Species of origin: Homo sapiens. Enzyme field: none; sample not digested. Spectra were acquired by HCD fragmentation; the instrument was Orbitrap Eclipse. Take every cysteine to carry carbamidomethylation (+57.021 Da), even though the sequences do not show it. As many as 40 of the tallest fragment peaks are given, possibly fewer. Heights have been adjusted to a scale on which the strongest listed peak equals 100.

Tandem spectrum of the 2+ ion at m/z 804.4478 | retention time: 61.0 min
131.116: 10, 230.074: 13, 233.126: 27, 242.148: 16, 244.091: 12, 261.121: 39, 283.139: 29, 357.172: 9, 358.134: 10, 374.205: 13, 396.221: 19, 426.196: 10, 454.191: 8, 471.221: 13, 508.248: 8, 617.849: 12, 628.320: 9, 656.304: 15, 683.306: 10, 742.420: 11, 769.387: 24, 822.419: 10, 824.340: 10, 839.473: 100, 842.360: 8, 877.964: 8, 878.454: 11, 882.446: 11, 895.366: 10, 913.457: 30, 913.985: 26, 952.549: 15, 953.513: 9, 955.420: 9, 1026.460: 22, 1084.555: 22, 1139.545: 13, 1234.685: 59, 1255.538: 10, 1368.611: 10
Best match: PYLPGQLPPPPLYR
Est. probability: 90%
Competing matches: none
PTMs: none | Formula: C79H118N18O18 | Monoisotopic mass: 1606.8871 Da | Precursor error: -3.8 ppm | Cleavages seen: 5 of 13 | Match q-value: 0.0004 | Taxon: Homo sapiens | Observed mass: 1606.881 Da
Peaks accounted for: a2 at 233.126, b2 at 261.121, int(PGQ) at 283.139, b3 at 374.205, int(LPGQ) at 396.221, y11^2+ at 617.849, y6 at 742.420, y7 at 839.473, y8 at 952.549, y11 at 1234.685